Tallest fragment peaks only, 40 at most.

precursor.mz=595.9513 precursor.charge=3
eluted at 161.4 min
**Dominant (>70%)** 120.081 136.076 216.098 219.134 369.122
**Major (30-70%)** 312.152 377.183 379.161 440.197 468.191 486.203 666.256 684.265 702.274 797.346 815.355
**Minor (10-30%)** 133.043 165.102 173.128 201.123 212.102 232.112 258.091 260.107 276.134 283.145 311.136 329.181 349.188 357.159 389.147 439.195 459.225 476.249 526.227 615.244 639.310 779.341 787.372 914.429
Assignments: y2 +TV (219.134); b4 (486.203); b5 +E (615.244); b6 +S (702.274); b7 +L (815.355); b8 +V (914.429); y2-18 (201.123); y3-18 (329.181); y4-18 (476.249); y5-18 (639.310); b3-18 (369.122); b4-18 (468.191); b6-18 (684.265); b7-18 (797.346); int. SQ (216.098); int. C(+57.02)V-28 (232.112); int. PC(+57.02) (258.091); int. C(+57.02)V (260.107); int. FQ (276.134); int. YF-28 (283.145); int. YF (311.136); int. PC(+57.02)V (357.159); int. FQT (377.183); int. SQY (379.161); int. C(+57.02)VE (389.147); int. QYF (439.195); int. SQYF (526.227); imm(F) (120.081); imm(C(cam)) (133.043); imm(Y) (136.076)
Best match: EPC(+57.02)VESLVSQYFQTV (prob. 0.90)
Modifications: carbamidomethylation on C3
Molecular formula: C79H120N18O27S
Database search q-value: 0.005
From protein: Apolipoprotein A-II (APOA2, P02652)
Residues: 27-41
Taxon: Homo sapiens
Measured neutral mass: 1784.832 Da

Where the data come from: Derived from Homo sapiens. Experimental condition: material: L-PRF conditioned medium; extract: conditioned medium, 3 kDa ultrafiltration. The proteins were cleaved with trypsin. Spectra from LTQ Orbitrap Elite, fragmentation method HCD.